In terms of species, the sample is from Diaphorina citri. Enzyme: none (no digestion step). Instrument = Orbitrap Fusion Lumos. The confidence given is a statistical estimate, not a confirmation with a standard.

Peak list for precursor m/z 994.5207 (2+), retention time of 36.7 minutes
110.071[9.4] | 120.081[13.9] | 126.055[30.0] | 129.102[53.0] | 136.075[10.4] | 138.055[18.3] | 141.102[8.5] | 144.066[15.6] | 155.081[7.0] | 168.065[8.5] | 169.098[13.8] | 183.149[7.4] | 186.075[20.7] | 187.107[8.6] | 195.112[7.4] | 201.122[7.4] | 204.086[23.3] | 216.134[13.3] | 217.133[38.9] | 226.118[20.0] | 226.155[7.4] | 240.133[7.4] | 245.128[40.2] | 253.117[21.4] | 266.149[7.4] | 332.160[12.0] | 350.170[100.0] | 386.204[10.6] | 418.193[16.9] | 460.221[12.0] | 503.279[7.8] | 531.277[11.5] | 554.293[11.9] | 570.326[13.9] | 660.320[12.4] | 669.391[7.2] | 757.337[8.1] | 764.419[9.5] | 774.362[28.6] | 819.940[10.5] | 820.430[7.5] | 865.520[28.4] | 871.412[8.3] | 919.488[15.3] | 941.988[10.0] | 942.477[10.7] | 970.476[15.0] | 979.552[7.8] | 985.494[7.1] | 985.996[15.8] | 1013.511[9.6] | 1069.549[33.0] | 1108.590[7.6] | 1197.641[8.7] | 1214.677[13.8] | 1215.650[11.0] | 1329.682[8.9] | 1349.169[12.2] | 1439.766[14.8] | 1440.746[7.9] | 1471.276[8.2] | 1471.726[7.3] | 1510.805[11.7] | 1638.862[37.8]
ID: SKSDIENPVVKIEAQPFS (0.99)
Modifications: none
Elemental formula: C88H142N22O30
Calculated mass: 1987.0262 Da
Error: +0.3 ppm
Matched intensity: 56%
Cleavages seen: 14 of 17
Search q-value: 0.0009
Source protein: Pyridoxal kinase (LOC103511564, A0A3Q0J2X6)
Location: 338-355
Measured neutral mass: 1987.027 Da
Peaks accounted for:
350.170  y3
245.128  PF internal
217.133  PF-CO internal
1638.862  b15
1069.549  b10
774.362  b7
253.117  y2
226.118  QP internal
418.193  b4
985.996  parent-NH3²⁺
919.488  y8
970.476  b9
1439.766  b13
120.081  imm. F
1214.677  y11
216.134  b2
660.320  b6
460.221  y4-H2O
332.160  y3-H2O
1510.805  b14
531.277  b5
942.477  y17-NH3²⁺
819.940  b15²⁺
941.988  b17²⁺
1197.641  b11
871.412  b8
757.337  b7-NH3
1440.746  y13-NH3
503.279  a5